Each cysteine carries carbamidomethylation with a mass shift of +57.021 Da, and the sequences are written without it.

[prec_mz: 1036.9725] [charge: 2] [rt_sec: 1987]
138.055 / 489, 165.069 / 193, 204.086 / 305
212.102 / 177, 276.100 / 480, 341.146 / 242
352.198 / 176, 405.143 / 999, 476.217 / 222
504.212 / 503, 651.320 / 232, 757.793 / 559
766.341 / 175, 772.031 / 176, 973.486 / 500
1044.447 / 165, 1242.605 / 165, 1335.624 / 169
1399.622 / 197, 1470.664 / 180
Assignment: M[+15.9949]QEVVANLQYDDGSGM[+15.9949]KR, 90%
Modifications: oxidation on M1 and oxidation on M16
Molecular formula: C84H137N25O32S2
Calculated mass: 2071.9303 Da
Explained intensity: 59%
Backbone bonds with an ion: 8 of 17
Protein match: DNA damage-binding protein 1 (DDB1, Q16531)
Annotated peaks:
212.10 → b2-CH4SO
276.10 → b2
341.15 → b3-CH4SO
405.14 → b3
476.22 → a4
504.21 → b4
651.32 → y6
766.34 → y7
1044.45 → y9
1335.62 → y12-CH4SO
1399.62 → y12
1470.66 → y13

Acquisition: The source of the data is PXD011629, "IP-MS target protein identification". Monoclonal antibodies were used to immunoprecipitate their target proteins from cell culture extracts, maize or zebrafish tissue lysates. The specific bands, identified by comparison with a negative antibody control on SDS-PAGE and Western blot, were excised and analysed by LC-MS/MS to identify the antigen. Recorded for this sample: material: SDS-PAGE gel band of immunoprecipitate; treatment: immunoprecipitation with monoclonal antibody; extract: antibody pull-down, in-gel digest. Peptides were produced with trypsin as the protease. Fragmentation technique: HCD.